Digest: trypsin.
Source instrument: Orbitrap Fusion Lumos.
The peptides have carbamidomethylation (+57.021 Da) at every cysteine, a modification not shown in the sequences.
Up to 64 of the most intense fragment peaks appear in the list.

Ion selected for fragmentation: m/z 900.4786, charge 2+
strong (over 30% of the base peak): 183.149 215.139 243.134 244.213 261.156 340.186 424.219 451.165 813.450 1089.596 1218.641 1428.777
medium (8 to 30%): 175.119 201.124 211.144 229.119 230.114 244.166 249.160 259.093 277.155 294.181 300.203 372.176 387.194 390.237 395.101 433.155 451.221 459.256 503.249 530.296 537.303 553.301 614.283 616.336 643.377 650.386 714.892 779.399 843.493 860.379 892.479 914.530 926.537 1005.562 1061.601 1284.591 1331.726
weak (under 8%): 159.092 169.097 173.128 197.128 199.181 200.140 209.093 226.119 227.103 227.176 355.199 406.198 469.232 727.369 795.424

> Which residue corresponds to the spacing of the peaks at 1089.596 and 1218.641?
The peaks are 129.045 apart, matching glutamate (E) with residue mass 129.043.

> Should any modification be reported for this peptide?
Negative.

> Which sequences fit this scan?
LEEPLEYLYLLYNK
Probability: 99%

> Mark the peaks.
183.149 is int. PL-CO, 199.181 is int. LL-CO, 209.093 is int. EP-H2O, 211.144 is int. PL, 215.139 is a2, 227.103 is int. EP, 227.176 is int. LL, 243.134 is b2, 249.160 is int. YL-CO, 259.093 is int. EE, 261.156 is y2, 277.155 is int. YL, 340.186 is int. EPL, 372.176 is b3, 390.237 is int. LYL, 406.198 is int. LEY, 424.219 is y3, 451.221 is b4-H2O, 469.232 is b4, 503.249 is int. PLEY, 537.303 is y4, 553.301 is int. YLYL, 616.336 is int. PLEYL, 650.386 is y5, 714.892 is y11++, 779.399 is int. PLEYLY, 813.450 is y6, 926.537 is y7, 1089.596 is y8, 1218.641 is y9, 1331.726 is y10, 1428.777 is y11

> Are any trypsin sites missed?
No.

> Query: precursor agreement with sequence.
The error is +1.9 ppm relative to the theoretical m/z of 900.4769.

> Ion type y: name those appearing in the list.
y2, y3, y4, y5, y6, y7, y8, y9, y10 and y11.